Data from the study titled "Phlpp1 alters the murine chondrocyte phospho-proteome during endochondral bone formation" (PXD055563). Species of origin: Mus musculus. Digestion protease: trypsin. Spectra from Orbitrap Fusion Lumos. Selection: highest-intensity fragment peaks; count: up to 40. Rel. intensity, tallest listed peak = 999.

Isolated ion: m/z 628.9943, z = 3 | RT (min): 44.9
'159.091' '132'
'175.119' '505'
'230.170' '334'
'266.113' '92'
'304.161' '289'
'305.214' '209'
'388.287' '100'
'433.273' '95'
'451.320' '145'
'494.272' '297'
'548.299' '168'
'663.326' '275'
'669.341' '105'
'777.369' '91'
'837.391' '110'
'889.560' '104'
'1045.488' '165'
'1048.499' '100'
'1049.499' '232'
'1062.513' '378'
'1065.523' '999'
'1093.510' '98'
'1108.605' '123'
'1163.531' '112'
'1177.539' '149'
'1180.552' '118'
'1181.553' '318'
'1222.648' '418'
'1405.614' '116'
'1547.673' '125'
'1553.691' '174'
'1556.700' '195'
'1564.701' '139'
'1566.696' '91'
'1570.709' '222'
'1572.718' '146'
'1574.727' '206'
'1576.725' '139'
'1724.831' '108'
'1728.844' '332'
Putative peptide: [TMTpro]-QDN[Deamidated]NWGK[TMTpro]EER - 0.95
Molecular formula: C68[13C]14H127N19[15N]4O27 | Monoisotopic mass: 1883.9623 Da | Precursor mass error: -0.6 ppm | Share of listed intensity explained: 29% | Backbone bonds with an ion: 6 of 9 | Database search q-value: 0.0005 | Protein: Galectin-3 (Lgals3, P16110) | Location: 191-200 | Species: Mus musculus | Stretches of unproven order: W5-E8
Peak identities:
175.12  y1
1222.65  y7
304.16  y2
663.33  b3
305.21  intact tag
548.30  b2
159.09  Imm-W
1108.61  y6
669.34  y8²⁺
433.27  b1
777.37  b4